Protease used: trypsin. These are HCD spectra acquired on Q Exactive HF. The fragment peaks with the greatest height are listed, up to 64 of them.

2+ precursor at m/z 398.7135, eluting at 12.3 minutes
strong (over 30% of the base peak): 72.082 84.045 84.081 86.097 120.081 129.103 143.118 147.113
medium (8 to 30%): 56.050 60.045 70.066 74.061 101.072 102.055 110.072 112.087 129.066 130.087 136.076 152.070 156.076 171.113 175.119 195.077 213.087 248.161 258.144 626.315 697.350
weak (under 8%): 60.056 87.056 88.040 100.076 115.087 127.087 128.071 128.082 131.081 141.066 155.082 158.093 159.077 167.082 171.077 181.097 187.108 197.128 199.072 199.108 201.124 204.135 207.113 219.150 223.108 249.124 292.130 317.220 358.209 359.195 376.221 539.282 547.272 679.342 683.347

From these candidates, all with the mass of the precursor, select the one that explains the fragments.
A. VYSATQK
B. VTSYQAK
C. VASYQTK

Answer C: VASYQTK. The b and y ions that match come to 3 for A, 3 for B and 8 for C.

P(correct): 99%
Fragment matches: Imm-S at 60.045, Imm-V at 72.082, Imm-T at 74.061, Imm-Q-NH3 at 84.045, Imm-K-NH3 at 84.081, Imm-Q at 101.072, y1-H2O at 129.103, y1-NH3 at 130.087, Imm-Y at 136.076, a2 at 143.118, y1 at 147.113, b2 at 171.113, y2 at 248.161, b3 at 258.144, y3-H2O at 358.209, y3-NH3 at 359.195, y3 at 376.221, y4 at 539.282, y5 at 626.315, y6-H2O at 679.342, y6 at 697.350